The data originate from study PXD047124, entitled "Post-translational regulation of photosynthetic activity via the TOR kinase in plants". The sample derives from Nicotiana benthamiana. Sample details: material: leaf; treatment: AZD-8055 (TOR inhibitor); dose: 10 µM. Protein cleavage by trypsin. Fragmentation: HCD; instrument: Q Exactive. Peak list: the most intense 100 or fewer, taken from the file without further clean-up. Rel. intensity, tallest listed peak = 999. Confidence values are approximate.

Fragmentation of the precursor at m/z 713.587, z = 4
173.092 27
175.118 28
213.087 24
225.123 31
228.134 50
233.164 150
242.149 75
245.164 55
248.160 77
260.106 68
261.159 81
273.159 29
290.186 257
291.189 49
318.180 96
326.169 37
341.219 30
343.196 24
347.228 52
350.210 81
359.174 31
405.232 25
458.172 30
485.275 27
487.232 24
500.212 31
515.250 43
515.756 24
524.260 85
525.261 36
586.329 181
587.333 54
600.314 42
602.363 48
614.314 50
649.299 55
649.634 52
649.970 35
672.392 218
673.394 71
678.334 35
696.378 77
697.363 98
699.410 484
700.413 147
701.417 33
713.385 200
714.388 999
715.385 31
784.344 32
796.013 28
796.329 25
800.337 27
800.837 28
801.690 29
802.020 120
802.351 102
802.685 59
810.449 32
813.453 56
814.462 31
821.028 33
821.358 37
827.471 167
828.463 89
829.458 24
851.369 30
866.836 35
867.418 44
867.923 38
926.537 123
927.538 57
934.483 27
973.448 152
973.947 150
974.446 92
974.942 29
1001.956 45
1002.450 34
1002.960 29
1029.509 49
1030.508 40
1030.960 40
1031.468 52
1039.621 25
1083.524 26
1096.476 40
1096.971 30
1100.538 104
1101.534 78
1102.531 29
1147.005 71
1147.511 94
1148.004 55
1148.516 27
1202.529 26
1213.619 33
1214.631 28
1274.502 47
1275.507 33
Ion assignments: 248.160 (y2+ +TK), 347.228 (y3+ +V), 672.392 (y6+ +PLD), 934.483 (y8+ +FD), 973.448 (y16++), 649.299 (y16+++), 1030.960 (y17++ +D), 1096.476 (y18++ +M), 1147.005 (y19++ +T), 318.180 (b2+ +(cam)-LF), 1202.529 (y20-NH3++), 290.186 (a2+), 326.169 (internal-DPL), 343.196 (internal-IQT), 291.189 (a2+ 13C), 649.634 (y16+++ 13C), 649.970 (y16+++ 13C2), 673.394 (y6+ 13C), 973.947 (y16++ 13C), 974.446 (y16++ 13C2), 974.942 (y16++ 13C3), 1031.468 (y17++ 13C), 1096.971 (y18++ 13C), 1147.511 (y19++ 13C), 1148.004 (y19++ 13C2), 1148.516 (y19++ 13C3)
Proposed sequence: (cam)-LFIQTMDPDHEDRFDFDPLDVTK [uncertain]
Neutral mass: 2850.319 Da